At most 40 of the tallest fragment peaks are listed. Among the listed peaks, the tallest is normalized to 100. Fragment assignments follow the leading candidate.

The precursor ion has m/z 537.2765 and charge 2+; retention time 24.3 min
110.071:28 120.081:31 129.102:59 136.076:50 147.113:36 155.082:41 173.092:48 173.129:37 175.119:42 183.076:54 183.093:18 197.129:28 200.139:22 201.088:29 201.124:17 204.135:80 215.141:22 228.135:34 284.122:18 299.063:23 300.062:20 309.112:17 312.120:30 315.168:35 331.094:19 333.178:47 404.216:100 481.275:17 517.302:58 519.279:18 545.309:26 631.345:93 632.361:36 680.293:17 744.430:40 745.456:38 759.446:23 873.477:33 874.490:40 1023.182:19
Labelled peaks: {"147.113": "y1 +K", "204.135": "y2 +G", "333.178": "y3 +E", "404.216": "y4 +A", "517.302": "y5 +I", "631.345": "y6 +N", "744.430": "y7 +I", "873.477": "y8 +E", "201.088": "b2 +EA", "129.102": "y1-H2O", "315.168": "y3-H2O", "183.076": "b2-H2O", "312.120": "b3-H2O", "173.092": "a2", "200.139": "internal IN-CO", "228.135": "internal IN"}
Proposed peptides: {"EAEINIAEGK": "near certain, 99%"}
Modified residues: none
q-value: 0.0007
Species: Drosophila melanogaster
Observed mass: 1072.538 Da

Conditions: The sample derives from Drosophila melanogaster. Conditions of this sample: strain: Schneider 2 (S2) cells; material: cultured cells; medium: Sf-900II serum-free medium. Peptides were produced with trypsin as the protease.